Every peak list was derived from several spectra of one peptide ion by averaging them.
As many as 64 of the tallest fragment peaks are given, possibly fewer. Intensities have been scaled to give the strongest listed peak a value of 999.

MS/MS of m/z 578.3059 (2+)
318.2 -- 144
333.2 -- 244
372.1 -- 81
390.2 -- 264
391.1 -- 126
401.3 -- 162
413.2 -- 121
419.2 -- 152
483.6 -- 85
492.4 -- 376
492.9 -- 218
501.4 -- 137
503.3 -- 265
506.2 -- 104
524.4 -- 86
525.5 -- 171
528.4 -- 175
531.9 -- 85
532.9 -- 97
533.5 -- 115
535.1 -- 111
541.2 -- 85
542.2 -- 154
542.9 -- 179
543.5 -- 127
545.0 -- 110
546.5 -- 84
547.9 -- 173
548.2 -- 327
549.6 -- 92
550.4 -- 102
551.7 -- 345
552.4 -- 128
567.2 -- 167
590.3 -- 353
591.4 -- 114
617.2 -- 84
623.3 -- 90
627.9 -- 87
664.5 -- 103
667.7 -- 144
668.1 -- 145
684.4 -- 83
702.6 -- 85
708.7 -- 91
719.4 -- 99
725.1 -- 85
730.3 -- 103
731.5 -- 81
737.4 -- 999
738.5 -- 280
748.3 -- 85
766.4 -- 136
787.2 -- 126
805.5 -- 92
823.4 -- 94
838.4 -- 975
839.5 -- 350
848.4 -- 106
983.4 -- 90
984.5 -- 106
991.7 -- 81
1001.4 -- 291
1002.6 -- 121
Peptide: GPYTFSIGSVK - very high
Elemental formula: C54H82N12O16 | Calculated monoisotopic mass: 1154.5972 Da | Intensity explained: 50% | Bond coverage: 7 of 10 | Source protein: Ubiquitin-activating enzyme E1 1 (ptr3, O94609) | Organism: Schizosaccharomyces pombe | Residues the ladder does not order: G1-P2, S9-K11
What each peak is: 333.2 -> y3 | 390.2 -> y4 | 503.3 -> y5 | 590.3 -> y6 | 737.4 -> y7 | 838.4 -> y8 | 501.4 -> y9^2 | 318.2 -> b3 | 419.2 -> b4 | 766.4 -> b7 | 823.4 -> b8 | 719.4 -> y7-H2O | 984.5 -> y9-NH3 | 492.4 -> y9-H2O^2 | 548.2 -> b5-H2O | 748.3 -> b7-H2O | 591.4 -> y6 M+1 | 738.5 -> y7 M+1 | 839.5 -> y8 M+1

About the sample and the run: The biological material was derived from Schizosaccharomyces pombe. Ion dissociation was performed by CID. Fragment tolerance: 0.5 m/z.